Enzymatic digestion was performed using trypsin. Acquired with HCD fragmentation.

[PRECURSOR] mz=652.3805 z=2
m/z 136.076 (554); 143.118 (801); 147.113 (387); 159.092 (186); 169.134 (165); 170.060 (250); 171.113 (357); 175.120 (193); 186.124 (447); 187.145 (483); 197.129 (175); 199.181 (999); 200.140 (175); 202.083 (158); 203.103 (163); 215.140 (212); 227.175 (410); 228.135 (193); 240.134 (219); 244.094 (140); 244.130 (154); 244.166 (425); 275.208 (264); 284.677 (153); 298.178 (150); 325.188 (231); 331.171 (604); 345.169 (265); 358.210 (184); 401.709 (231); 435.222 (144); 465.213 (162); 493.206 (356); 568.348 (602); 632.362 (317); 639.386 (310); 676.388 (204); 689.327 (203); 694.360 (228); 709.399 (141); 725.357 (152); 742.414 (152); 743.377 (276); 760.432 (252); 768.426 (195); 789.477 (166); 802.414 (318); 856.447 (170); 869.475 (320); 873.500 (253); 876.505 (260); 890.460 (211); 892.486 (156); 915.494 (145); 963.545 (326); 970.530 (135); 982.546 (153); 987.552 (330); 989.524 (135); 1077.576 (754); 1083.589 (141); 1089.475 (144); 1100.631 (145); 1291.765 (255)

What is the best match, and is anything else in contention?
LLNSSLTLSEVK
Reliability: high, 99%

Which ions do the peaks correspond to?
{"147.113": "y1", "199.181": "a2", "227.175": "b2", "676.388": "y6", "789.477": "y7", "876.505": "y8", "963.545": "y9", "1077.576": "y10"}
Looks chimeric with: VAPEEHPVLLTEAPLNPK [z=3] - b2 171.113, y2 244.166, y3 358.210, y5 568.348, y6 639.386, y7 768.426, y8 869.475, y12 1291.765